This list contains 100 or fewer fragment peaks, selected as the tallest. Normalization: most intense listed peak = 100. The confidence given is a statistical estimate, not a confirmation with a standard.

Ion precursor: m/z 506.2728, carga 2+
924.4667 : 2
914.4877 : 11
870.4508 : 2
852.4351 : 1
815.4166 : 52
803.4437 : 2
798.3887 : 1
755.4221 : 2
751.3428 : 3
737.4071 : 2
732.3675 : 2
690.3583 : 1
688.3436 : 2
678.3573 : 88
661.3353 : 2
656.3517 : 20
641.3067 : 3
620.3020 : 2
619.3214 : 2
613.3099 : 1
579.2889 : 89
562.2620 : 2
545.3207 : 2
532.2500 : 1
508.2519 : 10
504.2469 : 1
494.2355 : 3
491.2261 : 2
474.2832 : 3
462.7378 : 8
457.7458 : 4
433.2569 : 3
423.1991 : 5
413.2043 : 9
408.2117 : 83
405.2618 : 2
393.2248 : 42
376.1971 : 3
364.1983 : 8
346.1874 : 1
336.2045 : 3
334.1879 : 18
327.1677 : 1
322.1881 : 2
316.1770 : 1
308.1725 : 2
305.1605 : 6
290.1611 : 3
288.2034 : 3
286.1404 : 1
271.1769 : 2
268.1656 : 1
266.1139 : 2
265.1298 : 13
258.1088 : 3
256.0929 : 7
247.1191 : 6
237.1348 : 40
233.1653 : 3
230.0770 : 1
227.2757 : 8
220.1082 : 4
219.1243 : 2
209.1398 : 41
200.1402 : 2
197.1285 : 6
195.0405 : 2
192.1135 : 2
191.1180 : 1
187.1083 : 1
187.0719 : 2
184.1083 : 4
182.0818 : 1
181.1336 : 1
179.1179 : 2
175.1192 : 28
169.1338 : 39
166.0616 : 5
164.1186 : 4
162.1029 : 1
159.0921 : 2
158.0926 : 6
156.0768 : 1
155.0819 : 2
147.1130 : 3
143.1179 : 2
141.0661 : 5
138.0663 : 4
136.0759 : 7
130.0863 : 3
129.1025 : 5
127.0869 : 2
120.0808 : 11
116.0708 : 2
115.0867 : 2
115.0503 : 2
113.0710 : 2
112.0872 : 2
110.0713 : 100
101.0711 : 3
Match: PVHVADAFR
Estimated confidence: 0.99
PTMs: none; Precursor mass error: +1.3 ppm; Backbone bonds with an ion: 8 of 8
Interpreted peaks:
ion	m/z
imm(H)	110.0713
y5	579.2889
y6	678.3573
y7 2+	408.2117
y7	815.4166
y3	393.2248
int VH-CO	209.1398
int VH	237.1348
a2	169.1338
y1	175.1192
b3	334.1879
imm(F)	120.0808
y8	914.4877
y4	508.2519
b2	197.1285
y1-NH3	158.0926
y2-NH3	305.1605
int HVAD	423.1991
y8 2+	457.7458
int ADA	258.1088
y3-NH3	376.1971
b4	433.2569
int VHV	336.2045
y2	322.1881
y4-NH3	491.2261
b6	619.3214
int AD	187.0719
imm(R-NH3)	112.0872
int HVA	308.1725
a4	405.2618
b2-H2O	179.1179
y5-NH3	562.2620
y6-NH3	661.3353
b7	690.3583
y7-NH3	798.3887
int VAD	286.1404
b3-H2O	316.1770

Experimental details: Cleaved with trypsin. Fragmentation technique: HCD.